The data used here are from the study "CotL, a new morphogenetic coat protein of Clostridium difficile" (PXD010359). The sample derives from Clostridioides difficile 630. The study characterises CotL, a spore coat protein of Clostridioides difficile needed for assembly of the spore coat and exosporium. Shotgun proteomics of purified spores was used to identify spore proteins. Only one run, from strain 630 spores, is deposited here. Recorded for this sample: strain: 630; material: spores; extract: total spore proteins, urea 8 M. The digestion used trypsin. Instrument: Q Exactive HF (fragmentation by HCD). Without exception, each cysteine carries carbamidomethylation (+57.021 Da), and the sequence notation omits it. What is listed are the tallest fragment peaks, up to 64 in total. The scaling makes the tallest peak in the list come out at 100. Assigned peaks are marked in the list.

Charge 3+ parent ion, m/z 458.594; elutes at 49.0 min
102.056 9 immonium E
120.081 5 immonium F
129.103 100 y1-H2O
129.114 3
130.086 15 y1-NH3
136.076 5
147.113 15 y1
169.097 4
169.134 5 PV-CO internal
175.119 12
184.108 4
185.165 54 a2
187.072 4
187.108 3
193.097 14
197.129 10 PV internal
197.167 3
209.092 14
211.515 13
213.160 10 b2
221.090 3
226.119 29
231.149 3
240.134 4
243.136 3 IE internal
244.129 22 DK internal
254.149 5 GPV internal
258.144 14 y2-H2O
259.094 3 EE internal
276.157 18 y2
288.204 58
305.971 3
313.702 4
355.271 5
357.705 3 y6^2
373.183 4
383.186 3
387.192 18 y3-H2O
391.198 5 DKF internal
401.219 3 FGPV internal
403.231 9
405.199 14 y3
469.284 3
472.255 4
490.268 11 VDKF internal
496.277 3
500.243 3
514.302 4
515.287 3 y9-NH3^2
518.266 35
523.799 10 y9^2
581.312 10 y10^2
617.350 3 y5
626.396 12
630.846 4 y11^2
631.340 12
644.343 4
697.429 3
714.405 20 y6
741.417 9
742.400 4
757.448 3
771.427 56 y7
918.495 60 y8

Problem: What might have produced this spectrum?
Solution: IVDKFGPVIEEK, secure

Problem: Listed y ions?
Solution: y1, y2, y3, y5, y6, y7, y8, y9, y10 and y11.

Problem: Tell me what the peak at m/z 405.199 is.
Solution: The ion observed at m/z 405.199 is y3. It represents the last 3 residues (EEK), charge 1+.